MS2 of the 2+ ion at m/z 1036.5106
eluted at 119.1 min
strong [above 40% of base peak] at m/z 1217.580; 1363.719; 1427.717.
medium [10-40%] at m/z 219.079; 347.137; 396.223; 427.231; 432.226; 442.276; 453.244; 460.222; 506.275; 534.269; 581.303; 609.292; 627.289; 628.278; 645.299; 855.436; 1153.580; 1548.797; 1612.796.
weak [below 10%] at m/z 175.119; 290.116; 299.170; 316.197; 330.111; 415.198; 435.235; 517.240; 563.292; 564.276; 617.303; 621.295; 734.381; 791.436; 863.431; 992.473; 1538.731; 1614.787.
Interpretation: AM[Oxidation]AGLGQPLPQEELDAM[Oxidation]IR - secure, 99%
Modifications: oxidation on M2 and oxidation on M17; Error: -0.6 ppm; Intensity explained: 91%; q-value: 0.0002; Residues the ladder does not order: A1-M2, P8-L9, P10-Q11, M17-I18
Assignments:
175.119,y1
219.079,b2
290.116,b3
299.170,internal LGQ
347.137,b4
396.223,b5-CH4SO
432.226,a5
435.235,y3
442.276,y4-CH4SO
453.244,b6-CH4SO
460.222,b5
506.275,y4
517.240,b6
581.303,b7-CH4SO
609.292,y10++
617.303,a7
621.295,y5
627.289,b7-H2O
628.278,b7-NH3
645.299,b7
734.381,y6
791.436,b9-CH4SO
855.436,b9
863.431,y7
992.473,y8
1153.580,y10-CH4SO
1217.580,y10
1363.719,y12-CH4SO
1427.717,y12
1538.731,y13-NH3
1548.797,y14-CH4SO
1612.796,y14

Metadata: Enzymatic digestion was performed using trypsin. For these measurements the instrument was Q Exactive and fragmentation was done by HCD.